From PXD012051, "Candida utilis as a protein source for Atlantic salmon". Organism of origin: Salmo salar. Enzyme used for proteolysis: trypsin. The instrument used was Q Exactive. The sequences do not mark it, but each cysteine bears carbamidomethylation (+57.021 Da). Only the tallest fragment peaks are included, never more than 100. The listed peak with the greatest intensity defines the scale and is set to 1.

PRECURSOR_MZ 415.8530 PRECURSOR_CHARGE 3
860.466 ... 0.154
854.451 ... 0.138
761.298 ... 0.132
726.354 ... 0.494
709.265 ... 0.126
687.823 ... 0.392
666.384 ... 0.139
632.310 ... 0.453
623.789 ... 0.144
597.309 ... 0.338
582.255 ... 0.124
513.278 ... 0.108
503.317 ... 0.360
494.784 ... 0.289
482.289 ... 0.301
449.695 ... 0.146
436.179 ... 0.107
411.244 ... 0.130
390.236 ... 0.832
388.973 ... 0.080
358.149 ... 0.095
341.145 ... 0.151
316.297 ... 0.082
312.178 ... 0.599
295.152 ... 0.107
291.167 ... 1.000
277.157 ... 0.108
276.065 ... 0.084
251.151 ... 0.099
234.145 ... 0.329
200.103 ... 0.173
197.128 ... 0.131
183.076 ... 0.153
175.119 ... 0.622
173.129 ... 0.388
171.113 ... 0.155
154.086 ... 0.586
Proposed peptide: ACCKEDAVHR [near certain]
Mods: only the fixed ones
Mass error: -1.5 ppm
Matched intensity: 28%
Backbone bonds with an ion: 7 of 9
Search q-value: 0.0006
Peptide ends: one end was not made by the enzyme
Order not shown by the fragments: A1-C3
Explained peaks:
mz,ion
175.12,y1
295.15,y2-NH3
312.18,y2
411.24,y3
482.29,y4
597.31,y5
726.35,y6
854.45,y7